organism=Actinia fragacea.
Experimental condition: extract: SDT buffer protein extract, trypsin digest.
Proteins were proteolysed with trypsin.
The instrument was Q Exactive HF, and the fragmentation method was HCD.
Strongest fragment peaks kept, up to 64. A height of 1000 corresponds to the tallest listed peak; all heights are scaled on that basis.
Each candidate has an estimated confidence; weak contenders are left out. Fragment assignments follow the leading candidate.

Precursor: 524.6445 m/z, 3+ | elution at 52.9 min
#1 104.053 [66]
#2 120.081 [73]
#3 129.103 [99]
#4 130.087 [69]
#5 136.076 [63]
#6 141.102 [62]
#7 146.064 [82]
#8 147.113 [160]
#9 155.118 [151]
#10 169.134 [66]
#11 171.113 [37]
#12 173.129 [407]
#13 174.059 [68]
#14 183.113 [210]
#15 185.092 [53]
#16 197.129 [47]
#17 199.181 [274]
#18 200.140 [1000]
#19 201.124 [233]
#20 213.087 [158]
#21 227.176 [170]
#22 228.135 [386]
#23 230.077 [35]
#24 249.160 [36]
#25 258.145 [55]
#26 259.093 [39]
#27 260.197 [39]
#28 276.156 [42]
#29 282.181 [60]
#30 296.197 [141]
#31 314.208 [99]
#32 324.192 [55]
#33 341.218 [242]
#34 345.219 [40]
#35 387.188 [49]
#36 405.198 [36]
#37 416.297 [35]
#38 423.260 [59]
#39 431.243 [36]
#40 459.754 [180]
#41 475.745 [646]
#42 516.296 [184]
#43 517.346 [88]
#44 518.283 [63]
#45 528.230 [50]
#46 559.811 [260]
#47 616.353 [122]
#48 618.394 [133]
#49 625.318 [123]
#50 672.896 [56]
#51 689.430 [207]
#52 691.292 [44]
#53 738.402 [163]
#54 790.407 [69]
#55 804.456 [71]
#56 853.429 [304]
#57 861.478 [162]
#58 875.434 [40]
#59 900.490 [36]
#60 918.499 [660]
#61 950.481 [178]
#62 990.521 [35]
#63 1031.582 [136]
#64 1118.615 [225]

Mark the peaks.
y1 at 147.11 | y3 at 416.30 | y4 at 517.35 | y5 at 618.39 | y6 at 689.43 | y6^2+ at 345.22 | y7 at 804.46 | y8 at 861.48 | y8^2+ at 431.24 | y9 at 918.50 | y9^2+ at 459.75 | y10 at 1031.58 | y10^2+ at 516.30 | y11 at 1118.62 | y11^2+ at 559.81 | y12^2+ at 616.35 | y13^2+ at 672.90 | b2 at 228.14 | b3 at 341.22 | y1-18 at 129.10 | y1-17 at 130.09 | y9-18 at 900.49 | b3-17 at 324.19 | a2 at 200.14 | LG internal at 171.11 | LS-28 internal at 173.13 | LS-18 internal at 183.11 | LL-28 internal at 199.18 | LS internal at 201.12 | LL internal at 227.18 | GGD internal at 230.08 | SLG internal at 258.15 | LLS-18 internal at 296.20 | LLS internal at 314.21

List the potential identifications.
NLLLSLGGDATTLRK
P(correct): 99%

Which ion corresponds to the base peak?
That's a2 at m/z 200.140, in other words the first 2 residues (NL), charge 1+, minus CO.

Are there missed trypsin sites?
1 (after R14).